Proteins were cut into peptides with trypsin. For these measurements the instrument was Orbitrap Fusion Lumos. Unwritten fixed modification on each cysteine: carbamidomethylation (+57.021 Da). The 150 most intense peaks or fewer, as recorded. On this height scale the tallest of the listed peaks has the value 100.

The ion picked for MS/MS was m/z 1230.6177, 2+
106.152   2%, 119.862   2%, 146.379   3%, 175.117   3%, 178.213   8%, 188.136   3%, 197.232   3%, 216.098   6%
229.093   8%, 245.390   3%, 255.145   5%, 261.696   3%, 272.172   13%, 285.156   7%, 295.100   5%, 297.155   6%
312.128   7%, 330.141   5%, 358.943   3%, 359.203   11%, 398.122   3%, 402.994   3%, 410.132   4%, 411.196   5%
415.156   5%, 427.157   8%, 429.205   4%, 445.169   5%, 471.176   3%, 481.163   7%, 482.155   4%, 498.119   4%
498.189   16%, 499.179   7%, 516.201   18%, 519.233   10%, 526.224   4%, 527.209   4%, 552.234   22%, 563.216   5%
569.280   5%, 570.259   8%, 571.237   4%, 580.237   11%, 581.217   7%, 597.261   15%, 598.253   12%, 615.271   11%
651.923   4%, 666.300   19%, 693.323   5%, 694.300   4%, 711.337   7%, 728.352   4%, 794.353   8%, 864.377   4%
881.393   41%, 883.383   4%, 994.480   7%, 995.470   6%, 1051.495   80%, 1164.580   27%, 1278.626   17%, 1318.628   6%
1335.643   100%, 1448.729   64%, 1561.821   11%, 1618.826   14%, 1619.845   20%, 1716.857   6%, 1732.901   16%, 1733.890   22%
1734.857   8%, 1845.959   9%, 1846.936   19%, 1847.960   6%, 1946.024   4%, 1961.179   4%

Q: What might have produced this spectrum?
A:
1. ADNNTVINGLLGNIGLSQFCSPR, 99%

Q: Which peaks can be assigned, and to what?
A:
1335.643,y12
1051.495,y9
1448.729,y13
881.393,y7
1164.580,y10
666.300,y5
516.201,b5
1278.626,y11
498.189,b5-H2O
597.261,b6-H2O
1618.826,y15
272.172,y2
598.253,b6-NH3
1561.821,y14
359.203,y3
615.271,b6
519.233,y4
1845.959,y17
794.353,y6
229.093,int NN
285.156,int ING
711.337,b7-NH3
312.128,int NNT-H2O
994.480,y8
499.179,b5-NH3
216.098,int NT
995.470,b10-NH3
1318.628,y12-NH3
255.145,y2-NH3
445.169,int DNNT
330.141,int NNT
415.156,b4
864.377,y7-NH3
728.352,b7
429.205,int NNTV
175.117,y1

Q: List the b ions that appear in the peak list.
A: b4, b5, b6 and b7.

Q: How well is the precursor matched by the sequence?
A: Referenced to the computed m/z of 1230.6186, the error is -0.8 ppm.

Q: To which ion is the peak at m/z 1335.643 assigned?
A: The peak at m/z 1335.643 comes from y12, that is, the last 12 residues (GNIGLSQFCSPR), charge 1+.